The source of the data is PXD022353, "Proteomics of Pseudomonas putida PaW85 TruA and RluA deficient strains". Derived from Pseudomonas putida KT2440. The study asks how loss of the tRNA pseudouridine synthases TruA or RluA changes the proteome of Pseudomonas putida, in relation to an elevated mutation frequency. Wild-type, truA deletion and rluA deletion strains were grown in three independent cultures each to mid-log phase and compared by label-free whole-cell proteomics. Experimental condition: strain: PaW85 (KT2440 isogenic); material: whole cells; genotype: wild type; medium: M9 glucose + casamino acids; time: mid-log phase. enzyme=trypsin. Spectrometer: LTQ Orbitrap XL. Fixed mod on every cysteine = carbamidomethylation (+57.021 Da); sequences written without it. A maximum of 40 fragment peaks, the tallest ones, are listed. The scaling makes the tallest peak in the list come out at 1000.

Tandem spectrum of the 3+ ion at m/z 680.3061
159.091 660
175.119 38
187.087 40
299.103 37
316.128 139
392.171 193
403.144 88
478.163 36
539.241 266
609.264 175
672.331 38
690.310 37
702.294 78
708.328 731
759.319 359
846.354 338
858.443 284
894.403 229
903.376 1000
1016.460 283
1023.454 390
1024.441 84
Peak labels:
* 175.119 = y1 +R
* 392.171 = y3 +GC
* 539.241 = y4 +F
* 702.294 = y5 +Y
* 759.319 = y6 +G
* 846.354 = y7 +S
* 903.376 = y8 +G
* 1016.460 = y9 +L
* 609.264 = b6
* 708.328 = b7 +V
* 894.403 = b8 +W
* 1023.454 = b9 +E
* 478.163 = b5-H2O
* 690.310 = b7-H2O
* 316.128 = internal-WE
* 159.091 = immonium W
Match: EHGGDLVWELGSGYFGCR - high
Elemental formula: C90H127N25O28S
Share of listed intensity explained: 90%
Backbone bonds with an ion: 11 of 17
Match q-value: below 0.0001
Protein match: Glutamate synthase, large subunit (PP_1060, Q88NZ3)
Location: 201-218
Organism: Pseudomonas putida
Order not shown by the fragments: E1-L6, G16-C17